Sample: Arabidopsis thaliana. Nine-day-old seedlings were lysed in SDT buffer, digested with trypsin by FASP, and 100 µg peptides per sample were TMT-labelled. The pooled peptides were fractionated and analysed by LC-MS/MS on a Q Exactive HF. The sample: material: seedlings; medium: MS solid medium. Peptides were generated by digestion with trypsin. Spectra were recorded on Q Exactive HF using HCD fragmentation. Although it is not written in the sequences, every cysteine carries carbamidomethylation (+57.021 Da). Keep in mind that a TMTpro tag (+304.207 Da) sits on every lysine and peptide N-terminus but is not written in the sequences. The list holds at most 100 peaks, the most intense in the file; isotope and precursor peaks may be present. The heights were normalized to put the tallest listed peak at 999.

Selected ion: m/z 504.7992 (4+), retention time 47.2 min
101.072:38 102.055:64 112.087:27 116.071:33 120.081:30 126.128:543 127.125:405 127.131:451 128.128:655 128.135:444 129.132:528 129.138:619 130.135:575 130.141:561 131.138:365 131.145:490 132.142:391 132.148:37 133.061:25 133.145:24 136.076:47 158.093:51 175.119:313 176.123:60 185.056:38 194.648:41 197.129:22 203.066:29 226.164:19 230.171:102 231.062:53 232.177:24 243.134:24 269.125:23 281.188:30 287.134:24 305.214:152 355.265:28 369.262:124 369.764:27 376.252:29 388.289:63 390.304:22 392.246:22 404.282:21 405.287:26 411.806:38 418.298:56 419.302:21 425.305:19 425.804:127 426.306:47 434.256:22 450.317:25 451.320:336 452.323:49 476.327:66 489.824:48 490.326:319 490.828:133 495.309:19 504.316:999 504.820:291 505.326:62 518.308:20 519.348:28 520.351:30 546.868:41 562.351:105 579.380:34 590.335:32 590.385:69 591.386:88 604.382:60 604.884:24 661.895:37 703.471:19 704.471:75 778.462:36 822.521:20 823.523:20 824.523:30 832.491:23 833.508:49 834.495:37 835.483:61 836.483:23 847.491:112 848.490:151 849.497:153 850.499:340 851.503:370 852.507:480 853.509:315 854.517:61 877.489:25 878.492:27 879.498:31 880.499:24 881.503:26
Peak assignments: immonium Q (101.072), immonium E (102.055), reporter ion (126.128), reporter ion (127.125), reporter ion (127.131), reporter ion (128.128), reporter ion (128.135), reporter ion (129.132), reporter ion (129.138), reporter ion (130.135), reporter ion (130.141), reporter ion (131.138), reporter ion (131.145), reporter ion (132.142), reporter ion (132.148), reporter ion (133.145), y1²⁺ (226.164), cleaved tag (305.214), b1²⁺ (369.262), b1²⁺+i (369.764), b2²⁺ (425.804), b2²⁺+i (426.306), y1 (451.320), y1+i (452.323), b3²⁺ (490.326), b3²⁺+i (490.828), b4²⁺ (546.868), y2-NH3 (562.351), y2 (579.380), b5²⁺ (604.382), b5²⁺+i (604.884), b6²⁺ (661.895)
Possible sequences:
#1 KLEIDDDQK: high, 99%
Elemental formula: C70[13C]21H153N15[15N]6O28 | Calculated monoisotopic mass: 2015.1721 Da | Precursor error: -2.2 ppm | Matched intensity: 58% | Precursor neutral mass: 2015.168 Da | Order not fixed by the main ion series: none